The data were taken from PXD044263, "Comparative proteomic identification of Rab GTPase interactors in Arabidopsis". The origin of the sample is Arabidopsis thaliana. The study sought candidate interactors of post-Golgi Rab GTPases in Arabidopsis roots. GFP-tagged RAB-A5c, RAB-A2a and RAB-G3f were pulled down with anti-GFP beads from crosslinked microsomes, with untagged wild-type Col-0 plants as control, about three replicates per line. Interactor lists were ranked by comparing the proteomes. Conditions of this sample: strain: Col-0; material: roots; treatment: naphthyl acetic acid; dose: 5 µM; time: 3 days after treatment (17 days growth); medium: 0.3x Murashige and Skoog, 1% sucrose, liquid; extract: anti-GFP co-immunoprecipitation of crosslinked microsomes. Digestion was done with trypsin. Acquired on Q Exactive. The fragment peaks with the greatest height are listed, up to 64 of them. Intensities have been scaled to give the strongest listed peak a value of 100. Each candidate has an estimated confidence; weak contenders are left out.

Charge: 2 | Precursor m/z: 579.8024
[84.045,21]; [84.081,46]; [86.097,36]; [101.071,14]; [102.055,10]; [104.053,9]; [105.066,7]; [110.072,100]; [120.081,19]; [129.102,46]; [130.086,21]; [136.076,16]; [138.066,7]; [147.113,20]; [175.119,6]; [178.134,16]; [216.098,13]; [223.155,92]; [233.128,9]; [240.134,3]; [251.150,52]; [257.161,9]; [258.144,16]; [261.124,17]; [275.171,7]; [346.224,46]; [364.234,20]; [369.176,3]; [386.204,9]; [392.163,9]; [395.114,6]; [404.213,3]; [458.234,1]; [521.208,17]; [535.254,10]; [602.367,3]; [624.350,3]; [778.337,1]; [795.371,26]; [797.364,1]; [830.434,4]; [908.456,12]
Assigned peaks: 147.11 [y1+]; 275.17 [y2+]; 404.21 [y3+]; 535.25 [y4+]; 795.37 [y6+]; 908.46 [y7+]; 251.15 [b2+]; 364.23 [b3+]; 624.35 [b5+]; 129.10 [y1-H2O+]; 130.09 [y1-NH3+]; 257.16 [y2-H2O+]; 258.14 [y2-NH3+]; 386.20 [y3-H2O+]; 778.34 [y6-NH3+]; 346.22 [b3-H2O+]; 223.16 [a2+]; 233.13 [int. PY-CO]; 261.12 [int. PY]; 392.16 [int. PYM]; 521.21 [int. PYME]; 84.05 [imm. E-H2O]; 84.08 [imm. K-NH3]; 86.10 [imm. L/I]; 101.07 [imm. Q]; 102.06 [imm. E]; 104.05 [imm. M]; 110.07 [imm. H]; 136.08 [imm. Y]
Best candidate: HIIPYMEQK (prob. 99%)
Elemental formula: C53H83N13O14S | Error: -0.1 ppm | Intensity explained: 88% | Cleavages seen: 6 of 8 | Measured neutral mass: 1157.590 Da